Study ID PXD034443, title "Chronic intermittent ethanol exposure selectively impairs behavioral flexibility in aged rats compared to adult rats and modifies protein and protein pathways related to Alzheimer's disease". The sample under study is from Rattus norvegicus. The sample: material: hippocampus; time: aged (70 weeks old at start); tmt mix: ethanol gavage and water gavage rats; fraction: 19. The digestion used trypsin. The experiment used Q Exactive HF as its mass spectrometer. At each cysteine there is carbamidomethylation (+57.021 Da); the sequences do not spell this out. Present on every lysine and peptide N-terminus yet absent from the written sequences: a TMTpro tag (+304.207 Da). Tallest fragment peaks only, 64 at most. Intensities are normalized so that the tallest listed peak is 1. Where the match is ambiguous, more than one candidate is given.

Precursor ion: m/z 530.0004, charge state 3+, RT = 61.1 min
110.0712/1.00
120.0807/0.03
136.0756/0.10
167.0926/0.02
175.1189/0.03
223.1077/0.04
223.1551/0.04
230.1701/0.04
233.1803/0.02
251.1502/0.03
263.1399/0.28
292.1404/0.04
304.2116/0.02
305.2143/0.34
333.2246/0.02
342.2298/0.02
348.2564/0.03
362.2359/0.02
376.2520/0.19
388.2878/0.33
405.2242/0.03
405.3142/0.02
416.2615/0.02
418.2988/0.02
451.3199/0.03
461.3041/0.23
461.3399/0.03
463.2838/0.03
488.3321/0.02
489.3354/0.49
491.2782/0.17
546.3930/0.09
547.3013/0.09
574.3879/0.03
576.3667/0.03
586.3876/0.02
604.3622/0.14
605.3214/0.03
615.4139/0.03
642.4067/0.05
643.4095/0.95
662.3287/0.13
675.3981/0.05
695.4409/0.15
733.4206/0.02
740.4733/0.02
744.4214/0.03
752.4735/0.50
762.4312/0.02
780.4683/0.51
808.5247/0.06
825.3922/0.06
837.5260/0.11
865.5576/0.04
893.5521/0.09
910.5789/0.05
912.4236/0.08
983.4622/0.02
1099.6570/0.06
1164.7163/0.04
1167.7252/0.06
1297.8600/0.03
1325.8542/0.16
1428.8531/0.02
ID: ALPGHLKPF (confidence 0.99)
Modified residues: only the fixed ones
Molecular formula: C64[13C]14H124N14[15N]4O16
Monoisotopic mass: 1586.9794 Da
Share of listed intensity explained: 71%
Source protein: Glutathione S-transferase P (Gstp1, P04906)
Location: 122-130
Taxon: Rattus norvegicus
Stretches of unproven order: P8-F9
Explained peaks:
110.0712/1.00 "H immonium"
120.0807/0.03 "F immonium"
136.0756/0.10 "none"
167.0926/0.02 "none"
175.1189/0.03 "none"
223.1077/0.04 "none"
223.1551/0.04 "int HL-CO"
230.1701/0.04 "none"
233.1803/0.02 "none"
251.1502/0.03 "int HL"
263.1399/0.28 "y2"
292.1404/0.04 "int PGH"
304.2116/0.02 "none"
305.2143/0.34 "intact tag"
333.2246/0.02 "none"
342.2298/0.02 "none"
348.2564/0.03 "a1"
362.2359/0.02 "none"
376.2520/0.19 "b1"
388.2878/0.33 "none"
405.2242/0.03 "int LPGH"
405.3142/0.02 "none"
416.2615/0.02 "none"
418.2988/0.02 "none"
451.3199/0.03 "none"
461.3041/0.23 "none"
461.3399/0.03 "a2"
463.2838/0.03 "none"
488.3321/0.02 "none"
489.3354/0.49 "b2"
491.2782/0.17 "none"
546.3930/0.09 "int LK"
547.3013/0.09 "none"
574.3879/0.03 "none"
576.3667/0.03 "none"
586.3876/0.02 "b3"
604.3622/0.14 "none"
605.3214/0.03 "none"
615.4139/0.03 "a4"
642.4067/0.05 "none"
643.4095/0.95 "b4"
662.3287/0.13 "none"
675.3981/0.05 "none"
695.4409/0.15 "y3"
733.4206/0.02 "none"
740.4733/0.02 "int GHLK"
744.4214/0.03 "none"
752.4735/0.50 "a5"
762.4312/0.02 "none"
780.4683/0.51 "b5"
808.5247/0.06 "y4"
825.3922/0.06 "none"
837.5260/0.11 "int PGHLK"
865.5576/0.04 "a6"
893.5521/0.09 "b6"
910.5789/0.05 "none"
912.4236/0.08 "none"
983.4622/0.02 "none"
1099.6570/0.06 "y7"
1164.7163/0.04 "none"
1167.7252/0.06 "none"
1297.8600/0.03 "a7"
1325.8542/0.16 "b7"
1428.8531/0.02 "none"